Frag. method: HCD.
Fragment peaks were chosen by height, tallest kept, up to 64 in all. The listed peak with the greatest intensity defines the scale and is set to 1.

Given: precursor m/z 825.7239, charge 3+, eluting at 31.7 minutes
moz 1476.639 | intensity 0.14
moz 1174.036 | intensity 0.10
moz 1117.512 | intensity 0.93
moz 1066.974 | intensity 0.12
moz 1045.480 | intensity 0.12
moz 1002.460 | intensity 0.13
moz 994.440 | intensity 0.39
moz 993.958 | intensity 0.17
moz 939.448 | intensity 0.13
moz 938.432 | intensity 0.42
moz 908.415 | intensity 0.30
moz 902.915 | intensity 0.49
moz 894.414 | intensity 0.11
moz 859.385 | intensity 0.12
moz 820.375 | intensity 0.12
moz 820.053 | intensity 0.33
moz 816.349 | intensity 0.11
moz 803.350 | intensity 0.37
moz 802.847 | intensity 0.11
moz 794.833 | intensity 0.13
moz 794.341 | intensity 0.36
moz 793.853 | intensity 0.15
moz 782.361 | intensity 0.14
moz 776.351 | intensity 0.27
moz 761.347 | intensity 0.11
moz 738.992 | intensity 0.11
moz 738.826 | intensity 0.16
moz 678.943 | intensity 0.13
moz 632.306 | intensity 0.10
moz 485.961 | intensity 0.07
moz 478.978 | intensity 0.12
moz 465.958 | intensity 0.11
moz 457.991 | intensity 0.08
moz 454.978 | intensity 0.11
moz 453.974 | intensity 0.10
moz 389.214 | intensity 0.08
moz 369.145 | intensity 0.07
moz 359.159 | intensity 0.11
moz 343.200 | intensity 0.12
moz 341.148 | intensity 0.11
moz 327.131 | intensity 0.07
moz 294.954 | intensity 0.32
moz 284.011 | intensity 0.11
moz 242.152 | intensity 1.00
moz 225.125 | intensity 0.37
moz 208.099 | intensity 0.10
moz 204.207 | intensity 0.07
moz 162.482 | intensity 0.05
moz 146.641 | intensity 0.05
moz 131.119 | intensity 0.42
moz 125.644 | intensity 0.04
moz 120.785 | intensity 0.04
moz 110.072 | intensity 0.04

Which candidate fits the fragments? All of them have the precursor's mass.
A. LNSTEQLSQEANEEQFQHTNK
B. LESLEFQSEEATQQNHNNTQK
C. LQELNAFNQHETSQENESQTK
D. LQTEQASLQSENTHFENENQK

D fits best. Matched b and y ion counts: 0 for A, 0 for B, 2 for C and 16 for D.

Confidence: very high
Assigned peaks: 110.072 [immonium H], 225.125 [b2-NH3], 242.152 [b2], 341.148 [int QTE-H2O], 343.200 [b3], 359.159 [int QTE], 389.214 [y3], 632.306 [y5], 738.826 [y12++], 761.347 [y6], 793.853 [y13-H2O++], 794.341 [y13-NH3++], 802.847 [y13++], 820.053 [precursor-NH3+++], 859.385 [y14++], 894.414 [y15-NH3++], 902.915 [y15++], 908.415 [y7], 938.432 [y16++], 993.958 [y17-NH3++], 1002.460 [y17++], 1045.480 [y8], 1066.974 [y18++], 1117.512 [y19++], 1476.639 [y12]